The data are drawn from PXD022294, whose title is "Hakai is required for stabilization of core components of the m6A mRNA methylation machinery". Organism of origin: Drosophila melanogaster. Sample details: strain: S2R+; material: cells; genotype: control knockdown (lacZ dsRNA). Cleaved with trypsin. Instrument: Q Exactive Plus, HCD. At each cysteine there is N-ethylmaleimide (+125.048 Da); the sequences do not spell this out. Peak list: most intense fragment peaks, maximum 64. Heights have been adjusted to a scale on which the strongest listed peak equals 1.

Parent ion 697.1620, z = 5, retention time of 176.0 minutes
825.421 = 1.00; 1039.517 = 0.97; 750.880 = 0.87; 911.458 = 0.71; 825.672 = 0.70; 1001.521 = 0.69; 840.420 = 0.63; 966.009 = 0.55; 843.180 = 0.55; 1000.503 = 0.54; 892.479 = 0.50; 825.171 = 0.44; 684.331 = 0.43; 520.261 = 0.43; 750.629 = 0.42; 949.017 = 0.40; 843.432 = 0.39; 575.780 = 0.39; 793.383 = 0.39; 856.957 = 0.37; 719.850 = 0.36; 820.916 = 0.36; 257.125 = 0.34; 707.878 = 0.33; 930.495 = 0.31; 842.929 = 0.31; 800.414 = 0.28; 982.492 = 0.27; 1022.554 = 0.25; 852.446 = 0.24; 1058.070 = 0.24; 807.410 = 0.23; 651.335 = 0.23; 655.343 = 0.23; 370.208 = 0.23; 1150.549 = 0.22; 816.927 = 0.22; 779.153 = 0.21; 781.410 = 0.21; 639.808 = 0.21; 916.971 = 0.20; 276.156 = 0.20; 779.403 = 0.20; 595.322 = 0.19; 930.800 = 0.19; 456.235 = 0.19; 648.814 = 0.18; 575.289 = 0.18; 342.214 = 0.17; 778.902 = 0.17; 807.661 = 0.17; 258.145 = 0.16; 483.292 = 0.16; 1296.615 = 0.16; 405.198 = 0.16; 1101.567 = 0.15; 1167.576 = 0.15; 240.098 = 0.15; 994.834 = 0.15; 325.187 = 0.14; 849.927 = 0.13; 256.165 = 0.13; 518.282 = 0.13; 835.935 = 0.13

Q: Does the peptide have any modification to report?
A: No, none.

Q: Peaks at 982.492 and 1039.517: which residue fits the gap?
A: They sit 57.025 apart, and that matches glycine (G) (residue mass 57.021).

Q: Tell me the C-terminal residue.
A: K (lysine).

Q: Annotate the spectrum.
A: 276.16 = y2 +EK | 405.20 = y3 +E | 518.28 = y4 +L | 655.34 = y5 +H | 840.42 = y7 +GQ | 911.46 = y8 +A | 456.24 = y8++ | 982.49 = y9 +A | 1039.52 = y10 +G | 520.26 = y10++ | 1167.58 = y11 +Q | 1296.62 = y12 +E | 648.81 = y12++ | 684.33 = y13++ +A | 719.85 = y14++ +A | 793.38 = y15++ +F | 849.93 = y16++ +L | 1000.50 = y27+++ | 256.17 = b3 +LAA | 370.21 = b4 +N | 483.29 = b5 +L | 892.48 = b16++ | 595.32 = b16+++ | 949.02 = b17++ +L | 1022.55 = b18++ +F | 1058.07 = b19++ +A | 258.15 = y2-H2O | 1150.55 = y11-NH3 | 575.29 = y11-H2O++ | 575.78 = y11-NH3++ | 639.81 = y12-H2O++ | 342.21 = a4 | 257.13 = int(AAN) | 325.19 = int(NLP)

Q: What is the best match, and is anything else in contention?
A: LAANLPLNSERHPLQELFAAEQGAAGQHLEEK, probability 99%